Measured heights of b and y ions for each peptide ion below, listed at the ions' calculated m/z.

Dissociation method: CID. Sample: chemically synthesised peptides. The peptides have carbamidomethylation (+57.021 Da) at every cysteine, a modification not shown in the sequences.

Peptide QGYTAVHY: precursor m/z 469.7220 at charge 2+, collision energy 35
[489.246, 100] y4, [418.208, 74] y3, [319.140, 36] y2, [590.293, 31] y5,
[379.185, 21] b7++, [757.363, 16] b7, [377.182, 15] y6++, [182.081, 11] y1,
[405.693, 11] y7++, [753.357, 9] y6, [349.151, 7] b3, [810.378, 3] y7,
[186.087, 2] b2, [295.650, 2] y5++, [620.304, 2] b6, [450.198, 1] b4

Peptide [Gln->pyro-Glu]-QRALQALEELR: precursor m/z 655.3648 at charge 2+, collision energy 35
[1022.527, 100] b9, [730.409, 69] y6, [893.484, 64] b8, [1042.589, 52] y9,
[288.203, 49] y2, [417.246, 40] y3, [1135.611, 36] b10, [764.441, 33] b7,
[546.288, 31] y4, [580.320, 27] b5, [268.140, 25] b2, [858.468, 25] y7,
[971.552, 17] y8, [659.372, 12] y5, [452.262, 9] b4, [339.178, 7] b3,
[382.724, 6] b7++, [511.767, 4] b9++, [326.182, 3] b6++, [599.849, 3] y10++,
[486.280, 2] y8++, [429.738, 1] y7++, [447.246, 1] b8++

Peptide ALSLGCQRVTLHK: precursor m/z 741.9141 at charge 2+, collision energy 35
[668.861, 100] b12++, [1199.656, 97] b11, [649.854, 42] y11++, [498.303, 23] y4,
[1086.572, 22] b10, [1336.715, 22] b12, [706.396, 19] y12++, [985.525, 17] b9,
[1098.584, 16] y9, [549.795, 13] y9++, [597.372, 13] y5, [284.172, 10] y2,
[886.456, 10] b8, [272.160, 9] b3, [606.338, 9] y10++, [397.256, 7] y3,
[881.532, 7] y7, [543.790, 6] b10++, [753.473, 6] y6, [1041.562, 6] y8,
[1211.668, 6] y10, [1298.700, 6] y11, [521.285, 4] y8++, [600.332, 4] b11++,
[730.355, 4] b7, [385.245, 3] b4, [442.266, 3] b5, [443.732, 3] b8++,
[602.297, 3] b6

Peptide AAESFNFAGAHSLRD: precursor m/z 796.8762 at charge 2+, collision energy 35
[755.379, 100] y7, [730.357, 90] b14++, [826.417, 68] y8, [627.321, 61] y5,
[661.318, 50] y12++, [1087.528, 50] y10, [973.485, 44] y9, [490.262, 40] y4,
[1103.490, 34] b11, [725.839, 29] y13++, [698.358, 26] y6, [767.336, 26] b7,
[761.358, 24] y14++, [617.802, 15] y11++, [1234.596, 15] y11, [544.268, 11] y10++,
[1190.522, 11] b12, [1303.607, 11] b13, [403.230, 10] y3, [620.267, 10] b6,
[652.307, 10] b13++, [838.373, 8] b8, [966.432, 8] b10, [1321.628, 8] y12,
[290.146, 6] y2, [359.156, 6] b4, [378.193, 5] y7++, [506.225, 5] b5,
[895.394, 5] b9, [487.246, 3] y9++, [552.249, 3] b11++, [595.765, 3] b12++,
[272.124, 2] b3, [1450.671, 2] y13

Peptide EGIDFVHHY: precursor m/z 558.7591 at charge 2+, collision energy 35
[817.363, 100] y6, [456.199, 94] y3, [319.140, 91] y2, [702.336, 88] y5,
[468.222, 86] b8++, [494.238, 61] y8++, [465.727, 41] y7++, [351.672, 25] y5++,
[409.185, 23] y6++, [935.437, 23] b8, [182.081, 18] y1, [415.182, 15] b4,
[798.378, 14] b7, [661.319, 13] b6, [187.071, 11] b2, [300.155, 11] b3,
[930.447, 5] y7, [399.693, 3] b7++, [278.137, 2] y4++, [987.468, 2] y8